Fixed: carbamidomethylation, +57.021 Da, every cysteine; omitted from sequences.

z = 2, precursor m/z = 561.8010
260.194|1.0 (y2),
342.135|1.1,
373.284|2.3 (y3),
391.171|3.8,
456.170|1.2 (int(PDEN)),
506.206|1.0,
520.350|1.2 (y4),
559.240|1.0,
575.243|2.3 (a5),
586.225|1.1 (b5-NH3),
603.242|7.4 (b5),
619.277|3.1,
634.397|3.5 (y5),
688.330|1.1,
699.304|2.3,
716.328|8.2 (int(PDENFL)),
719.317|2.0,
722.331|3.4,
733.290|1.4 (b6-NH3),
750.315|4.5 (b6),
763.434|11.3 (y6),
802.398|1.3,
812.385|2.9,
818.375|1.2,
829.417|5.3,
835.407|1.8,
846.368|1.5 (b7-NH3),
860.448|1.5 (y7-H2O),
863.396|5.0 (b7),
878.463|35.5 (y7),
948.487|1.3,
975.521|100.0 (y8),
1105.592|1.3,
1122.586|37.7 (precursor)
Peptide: FPDENFLLK
Probability: 99%
Modifications: none
Molecular formula: C54H79N11O15
Theoretical neutral mass: 1121.5757 Da
Mass error: +10.4 ppm
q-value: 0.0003
Neutral mass: 1121.587 Da
Order not fixed by the main ion series: L8-K9

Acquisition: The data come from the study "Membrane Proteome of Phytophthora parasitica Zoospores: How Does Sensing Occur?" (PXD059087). Sampled organism(s): Phytophthora nicotianae. Conditions of this sample: material: zoospore flagella membrane fraction; time: zoospore stage; medium: V8 liquid medium, then 2% water agar for 7 days, zoospores released in water; extract: membrane-enriched (Mem-PER), SDS-PAGE gel band in-gel tryptic digest. Protease: trypsin. Measurements were performed with timsTOF Pro as the instrument.